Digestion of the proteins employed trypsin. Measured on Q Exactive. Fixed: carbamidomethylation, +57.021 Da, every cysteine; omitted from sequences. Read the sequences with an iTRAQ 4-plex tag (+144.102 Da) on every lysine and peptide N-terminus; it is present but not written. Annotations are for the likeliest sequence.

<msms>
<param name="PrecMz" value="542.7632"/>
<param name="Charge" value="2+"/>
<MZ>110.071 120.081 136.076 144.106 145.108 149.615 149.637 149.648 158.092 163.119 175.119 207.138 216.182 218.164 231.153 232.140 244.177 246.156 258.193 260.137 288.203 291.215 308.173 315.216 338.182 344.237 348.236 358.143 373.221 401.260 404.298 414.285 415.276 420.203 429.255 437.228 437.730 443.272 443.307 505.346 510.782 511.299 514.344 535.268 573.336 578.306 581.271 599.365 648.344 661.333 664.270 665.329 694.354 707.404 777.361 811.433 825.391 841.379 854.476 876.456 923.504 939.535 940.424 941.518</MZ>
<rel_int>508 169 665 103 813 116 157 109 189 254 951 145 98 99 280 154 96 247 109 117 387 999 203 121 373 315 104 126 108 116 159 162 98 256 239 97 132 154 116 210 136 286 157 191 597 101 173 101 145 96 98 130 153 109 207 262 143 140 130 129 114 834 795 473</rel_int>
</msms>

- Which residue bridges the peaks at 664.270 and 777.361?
  The spacing of 113.091 matches leucine or isoleucine (L/I), whose residue mass is 113.084.

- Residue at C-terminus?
  That is arginine (R).

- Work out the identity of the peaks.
  175.119 = y1 +R, 420.203 = y3 +MN, 664.270 = y5 +ED, 777.361 = y6 +I, 308.173 = b1 +Y, 665.329 = b4 +IED, 158.092 = y1-17, 136.076 = imm Y, 145.108 = intact tag

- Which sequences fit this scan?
  YIEDMNR (90%)

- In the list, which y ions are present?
  y1, y3, y5 and y6.

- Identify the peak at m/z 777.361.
  m/z: 777.361 | Ion: y6 | Description: the last 6 residues (IEDMNR), charge 1+